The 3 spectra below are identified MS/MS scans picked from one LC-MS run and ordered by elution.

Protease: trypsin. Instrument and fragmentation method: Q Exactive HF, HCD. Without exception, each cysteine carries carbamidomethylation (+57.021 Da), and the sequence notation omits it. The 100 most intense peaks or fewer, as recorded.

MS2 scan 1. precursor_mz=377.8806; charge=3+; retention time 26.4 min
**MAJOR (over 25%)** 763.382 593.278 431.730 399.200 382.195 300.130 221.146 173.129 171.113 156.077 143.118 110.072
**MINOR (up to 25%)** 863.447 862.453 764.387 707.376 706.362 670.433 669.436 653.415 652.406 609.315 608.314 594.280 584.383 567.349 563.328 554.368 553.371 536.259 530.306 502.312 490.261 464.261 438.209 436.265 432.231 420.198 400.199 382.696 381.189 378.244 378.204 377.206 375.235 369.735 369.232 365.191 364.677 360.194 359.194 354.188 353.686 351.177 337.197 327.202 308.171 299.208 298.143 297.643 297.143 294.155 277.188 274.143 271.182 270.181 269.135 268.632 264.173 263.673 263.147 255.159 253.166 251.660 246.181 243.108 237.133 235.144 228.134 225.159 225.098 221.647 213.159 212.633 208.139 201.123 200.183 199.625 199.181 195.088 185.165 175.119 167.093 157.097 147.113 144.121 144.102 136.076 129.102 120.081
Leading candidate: VGIVGIGHVGSH, probability 99%
Elemental formula: C50H82N16O14
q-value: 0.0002
Fragment matches: 156.077 y1+ | 243.108 y2+ | 300.130 y3+ | 399.200 y4+ | 536.259 y5+ | 268.632 y5++ | 593.278 y6+ | 297.143 y6++ | 706.362 y7+ | 353.686 y7++ | 763.382 y8+ | 382.195 y8++ | 862.453 y9+ | 431.730 y9++ | 157.097 b2+ | 270.181 b3+ | 225.098 y2-H2O+ | 381.189 y4-H2O+ | 436.265 b10-H2O++ | 129.102 a2+ | 143.118 internal GI-CO | 167.093 internal GH-CO | 171.113 internal GI | 185.165 internal IV-CO | 195.088 internal GH | 213.159 internal IV | 228.134 internal GIG | 237.133 internal HV | 294.155 internal GHV | 308.171 internal IGH | 327.202 internal GIVG | 351.177 internal GHVG | 365.191 internal GIGH | 110.072 Imm-H | 144.121 internal GI-CO iso1 | 269.135 y5++ iso1 | 271.182 b3+ iso1 | 297.643 y6++ iso1 | 298.143 y6++ iso2 | 354.188 y7++ iso1 | 382.696 y8++ iso1 | 400.199 y4+ iso1 | 432.231 y9++ iso1 | 594.280 y6+ iso1 | 764.387 y8+ iso1

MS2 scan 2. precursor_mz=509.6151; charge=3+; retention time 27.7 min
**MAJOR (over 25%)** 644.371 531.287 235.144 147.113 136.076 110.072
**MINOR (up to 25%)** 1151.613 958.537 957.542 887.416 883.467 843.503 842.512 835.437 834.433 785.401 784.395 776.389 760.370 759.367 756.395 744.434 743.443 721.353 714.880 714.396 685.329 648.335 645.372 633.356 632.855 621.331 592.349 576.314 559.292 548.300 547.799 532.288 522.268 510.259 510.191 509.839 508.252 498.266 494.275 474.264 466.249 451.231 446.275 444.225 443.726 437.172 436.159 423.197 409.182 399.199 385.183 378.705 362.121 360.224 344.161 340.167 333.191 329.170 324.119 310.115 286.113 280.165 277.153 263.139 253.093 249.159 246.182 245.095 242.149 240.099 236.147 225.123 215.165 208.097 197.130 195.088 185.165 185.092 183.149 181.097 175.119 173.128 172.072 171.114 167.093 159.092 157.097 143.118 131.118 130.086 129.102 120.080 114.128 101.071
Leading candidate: VYIGHDVVIGNNVK, probability 99%
Elemental formula: C69H111N19O20
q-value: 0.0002
Fragment matches: 147.113 y1+ | 246.182 y2+ | 360.224 y3+ | 474.264 y4+ | 531.287 y5+ | 644.371 y6+ | 743.443 y7+ | 842.512 y8+ | 957.542 y9+ | 547.799 y10++ | 1151.613 y11+ | 576.314 y11++ | 632.855 y12++ | 714.396 y13++ | 263.139 b2+ | 685.329 b6+ | 784.395 b7+ | 883.467 b8+ | 129.102 y1-H2O+ | 130.086 y1-NH3+ | 235.144 a2+ | 143.118 internal IG-CO | 167.093 internal GH-CO | 171.114 internal IG | 172.072 internal GN | 195.088 internal GH | 249.159 internal YI-CO | 253.093 internal HD | 277.153 internal YI | 286.113 internal GNN | 310.115 internal GHD | 385.183 internal GNNV | 399.199 internal IGNN | 409.182 internal GHDV | 423.197 internal IGHD | 451.231 internal HDVV | 110.072 Imm-H | 136.076 Imm-Y | 236.147 a2+ iso1 | 532.288 y5+ iso1 | 548.300 y10++ iso1 | 633.356 y12++ iso1 | 645.372 y6+ iso1 | 785.401 b7+ iso1 | 958.537 y9+ iso1

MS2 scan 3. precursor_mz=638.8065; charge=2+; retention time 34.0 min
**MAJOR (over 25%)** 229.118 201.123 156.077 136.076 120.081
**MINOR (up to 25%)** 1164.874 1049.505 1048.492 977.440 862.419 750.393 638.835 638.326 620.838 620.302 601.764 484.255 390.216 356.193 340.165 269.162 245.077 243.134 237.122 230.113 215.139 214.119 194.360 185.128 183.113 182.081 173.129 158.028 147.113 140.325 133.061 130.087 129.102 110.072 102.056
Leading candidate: VEADELTYSLH, probability 99%
Elemental formula: C56H85N13O21
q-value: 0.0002
Fragment matches: 156.077 y1+ | 269.162 y2+ | 356.193 y3+ | 620.302 y5+ | 862.419 y7+ | 1048.492 y9+ | 229.118 b2+ | 201.123 a2+ | 215.139 internal LT | 243.134 internal EL | 245.077 internal DE | 102.056 Imm-E | 110.072 Imm-H | 136.076 Imm-Y